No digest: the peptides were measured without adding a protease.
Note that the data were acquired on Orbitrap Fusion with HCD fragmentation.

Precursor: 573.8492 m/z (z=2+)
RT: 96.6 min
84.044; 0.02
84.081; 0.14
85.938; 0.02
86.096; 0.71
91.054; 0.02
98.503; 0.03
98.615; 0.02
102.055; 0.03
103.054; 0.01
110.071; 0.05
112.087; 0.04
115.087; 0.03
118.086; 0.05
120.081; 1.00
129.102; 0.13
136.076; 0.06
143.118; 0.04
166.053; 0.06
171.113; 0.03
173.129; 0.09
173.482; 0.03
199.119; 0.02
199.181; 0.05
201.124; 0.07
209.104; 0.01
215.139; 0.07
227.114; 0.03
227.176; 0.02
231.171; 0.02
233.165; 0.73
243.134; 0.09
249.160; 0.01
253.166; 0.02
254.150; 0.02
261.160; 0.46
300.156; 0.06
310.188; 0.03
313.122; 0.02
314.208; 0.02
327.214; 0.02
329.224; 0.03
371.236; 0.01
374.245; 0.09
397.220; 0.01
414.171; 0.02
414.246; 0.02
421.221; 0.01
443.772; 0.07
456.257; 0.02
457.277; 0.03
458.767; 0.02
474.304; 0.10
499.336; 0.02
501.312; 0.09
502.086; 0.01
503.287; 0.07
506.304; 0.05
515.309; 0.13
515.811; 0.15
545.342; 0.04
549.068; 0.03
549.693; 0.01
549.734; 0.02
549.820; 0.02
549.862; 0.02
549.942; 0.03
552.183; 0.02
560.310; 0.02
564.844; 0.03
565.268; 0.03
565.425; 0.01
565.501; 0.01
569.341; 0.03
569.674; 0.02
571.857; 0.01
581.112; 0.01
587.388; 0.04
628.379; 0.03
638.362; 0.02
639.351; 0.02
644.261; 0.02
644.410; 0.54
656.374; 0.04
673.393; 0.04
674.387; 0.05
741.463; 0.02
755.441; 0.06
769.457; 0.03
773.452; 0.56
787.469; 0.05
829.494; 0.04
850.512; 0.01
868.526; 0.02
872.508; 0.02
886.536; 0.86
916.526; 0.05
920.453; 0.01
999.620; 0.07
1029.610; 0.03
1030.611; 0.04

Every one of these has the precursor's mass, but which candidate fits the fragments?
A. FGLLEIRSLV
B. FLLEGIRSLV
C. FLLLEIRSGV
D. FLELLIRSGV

(B)
Ion types: b and y; matched: 12 for A, 19 for B, 9 for C and 9 for D.

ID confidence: confident
Annotation:
84.04	imm. E-H2O
86.10	imm. L/I
102.06	imm. E
112.09	imm. R-NH3
118.09	y1
120.08	imm. F
143.12	internal GI-CO
171.11	internal GI
173.13	internal SL-CO
199.18	internal LL-CO
201.12	internal SL
215.14	internal LE-CO
227.18	internal LL
231.17	y2
233.17	a2
243.13	internal LE
261.16	b2
300.16	internal LEG
327.21	internal GIR
374.25	b3
414.25	internal GIRS
443.77	y8^2
456.26	internal EGIR
457.28	y4-NH3
458.77	b8^2
474.30	y4
503.29	b4
506.30	b9-H2O^2
515.31	b9^2
515.81	b9^2 M+1
560.31	b5
564.84	prec-H2O^2
587.39	y5
644.41	y6
673.39	b6
755.44	y7-H2O
773.45	y7
829.49	b7
868.53	y8-H2O
886.54	y8
916.53	b8
999.62	y9
1029.61	b9
1030.61	b9 M+1